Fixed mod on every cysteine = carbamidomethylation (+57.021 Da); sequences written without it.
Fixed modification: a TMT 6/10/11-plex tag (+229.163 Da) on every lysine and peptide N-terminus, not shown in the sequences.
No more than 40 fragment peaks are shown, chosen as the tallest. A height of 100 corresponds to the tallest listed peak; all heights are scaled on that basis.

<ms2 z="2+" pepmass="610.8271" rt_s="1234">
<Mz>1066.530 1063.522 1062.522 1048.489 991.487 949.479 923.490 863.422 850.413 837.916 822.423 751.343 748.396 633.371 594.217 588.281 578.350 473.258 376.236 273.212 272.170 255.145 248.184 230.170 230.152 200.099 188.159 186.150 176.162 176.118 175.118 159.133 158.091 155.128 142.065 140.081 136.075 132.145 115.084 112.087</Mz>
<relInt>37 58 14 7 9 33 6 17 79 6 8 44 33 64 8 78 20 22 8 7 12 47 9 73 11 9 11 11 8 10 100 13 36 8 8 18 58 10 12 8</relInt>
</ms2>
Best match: QDDYVVPR (firm)
Mods: only the fixed ones
Calculated monoisotopic mass: 1219.6400 Da
Precursor mass error: -0.3 ppm
Backbone bonds with an ion: 7 of 7
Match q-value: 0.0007
Protein match: Uncharacterized protein (HaLaN_25172, A0A6A0A486)
Position in protein: 295-302
Order taken from the database: none
Ion assignments: y1+ (175.12), b5+ (850.41), b3+ (588.28), intact tag (230.17), y5+ (633.37), Imm-Y (136.08), y2-NH3+ (255.15), b4+ (751.34), y1-NH3+ (158.09), b6+ (949.48), y6+ (748.40), b2+ (473.26), y7+ (863.42), y2+ (272.17), Imm-R-NH3 (112.09)

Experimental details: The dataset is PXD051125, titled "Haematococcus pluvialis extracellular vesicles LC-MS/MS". The study profiles the proteins of extracellular vesicles isolated from the culture medium of the microalga Haematococcus pluvialis at three growth stages (green vegetative motile, green nonmotile, red nonmotile cyst), grown under high light and sodium acetate stress. Two biological replicates per stage were TMT-labelled, pooled, and fractionated by HPLC before LC-MS/MS. Conditions of this sample: organism: Haematococcus pluvialis; material: extracellular vesicles from culture medium; treatment: high light (350 µmol/m2/s) and sodium acetate (45 mM) stress; extract: exosome protein extraction kit, tryptic peptides; method: TMT labelling, HPLC fractionation, LC-MS/MS. Proteins were subjected to digestion with trypsin.